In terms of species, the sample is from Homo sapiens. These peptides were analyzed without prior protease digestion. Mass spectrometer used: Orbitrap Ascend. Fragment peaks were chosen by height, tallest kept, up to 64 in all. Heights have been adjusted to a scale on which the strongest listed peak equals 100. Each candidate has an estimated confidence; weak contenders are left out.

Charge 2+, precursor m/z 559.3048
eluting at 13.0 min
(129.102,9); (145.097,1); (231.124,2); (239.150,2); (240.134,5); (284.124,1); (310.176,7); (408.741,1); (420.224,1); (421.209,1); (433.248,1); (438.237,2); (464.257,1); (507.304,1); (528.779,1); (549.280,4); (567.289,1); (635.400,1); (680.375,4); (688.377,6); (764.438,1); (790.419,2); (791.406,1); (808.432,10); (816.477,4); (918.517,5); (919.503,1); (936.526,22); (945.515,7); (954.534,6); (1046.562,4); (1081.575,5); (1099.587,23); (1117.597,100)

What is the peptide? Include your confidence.
ATEKHLQKY (99%)

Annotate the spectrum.
145.097: a2, 284.124: b3-H2O, 310.176: y2, 408.741: y6^2, 420.224: y3-H2O, 421.209: y3-NH3, 438.237: y3, 464.257: y7-H2O^2, 507.304: KHLQ internal, 549.280: b5-H2O, 567.289: b5, 680.375: b6, 688.377: y5, 790.419: b7-H2O, 791.406: b7-NH3, 808.432: b7, 816.477: y6, 918.517: b8-H2O, 919.503: b8-NH3, 936.526: b8, 945.515: y7, 1046.562: y8, 1117.597: precursor

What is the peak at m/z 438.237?
What appears at m/z 438.237 is y3, namely the last 3 residues (QKY), charge 1+.